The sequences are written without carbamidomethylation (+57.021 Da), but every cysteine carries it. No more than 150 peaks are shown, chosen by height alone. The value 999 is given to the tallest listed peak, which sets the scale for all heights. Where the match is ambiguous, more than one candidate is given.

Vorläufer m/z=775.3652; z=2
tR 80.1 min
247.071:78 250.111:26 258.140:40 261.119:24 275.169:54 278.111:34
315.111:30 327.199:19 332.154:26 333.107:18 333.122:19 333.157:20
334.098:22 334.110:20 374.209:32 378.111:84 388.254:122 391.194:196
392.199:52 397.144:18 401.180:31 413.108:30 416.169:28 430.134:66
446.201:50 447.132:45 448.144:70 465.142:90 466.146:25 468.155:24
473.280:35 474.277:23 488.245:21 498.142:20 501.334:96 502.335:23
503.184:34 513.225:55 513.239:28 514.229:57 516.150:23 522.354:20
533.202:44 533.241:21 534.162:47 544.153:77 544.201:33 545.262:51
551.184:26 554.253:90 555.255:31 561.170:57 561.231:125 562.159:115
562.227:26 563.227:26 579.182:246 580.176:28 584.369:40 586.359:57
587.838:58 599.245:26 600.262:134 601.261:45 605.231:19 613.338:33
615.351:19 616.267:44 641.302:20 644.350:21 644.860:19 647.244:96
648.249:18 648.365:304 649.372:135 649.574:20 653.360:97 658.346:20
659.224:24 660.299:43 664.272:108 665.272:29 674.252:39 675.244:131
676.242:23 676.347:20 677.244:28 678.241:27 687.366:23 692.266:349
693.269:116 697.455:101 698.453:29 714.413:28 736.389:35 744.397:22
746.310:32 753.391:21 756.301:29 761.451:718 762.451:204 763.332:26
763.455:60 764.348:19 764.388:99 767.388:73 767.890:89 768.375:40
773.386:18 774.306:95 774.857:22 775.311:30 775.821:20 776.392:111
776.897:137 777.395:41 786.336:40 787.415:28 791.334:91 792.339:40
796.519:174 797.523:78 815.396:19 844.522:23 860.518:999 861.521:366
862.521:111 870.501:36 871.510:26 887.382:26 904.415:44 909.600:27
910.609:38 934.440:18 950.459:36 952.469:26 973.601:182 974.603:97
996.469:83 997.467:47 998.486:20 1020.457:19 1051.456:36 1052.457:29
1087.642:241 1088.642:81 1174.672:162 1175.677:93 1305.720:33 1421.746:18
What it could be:
  NYLYPIWSPYAY [80%]
Measured neutral mass: 1548.716 Da
Fragment assignments:
391.194 → b3
600.262 → y5
764.388 → b6
554.253 → b4
996.469 → y8
513.225 → y4
392.199 → b3 M+1
997.467 → y8 M+1
601.261 → y5 M+1
786.336 → y6
950.459 → b7
736.389 → a6
278.111 → b2
555.255 → b4 M+1
416.169 → y3
250.111 → a2
1020.457 → b8-NH3

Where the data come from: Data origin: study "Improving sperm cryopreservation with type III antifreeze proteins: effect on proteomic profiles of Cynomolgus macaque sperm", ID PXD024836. Conditions of this sample: organism: Macaca fascicularis; material: sperm. Peptides were generated by digestion with trypsin. Instrument = timsTOF Pro.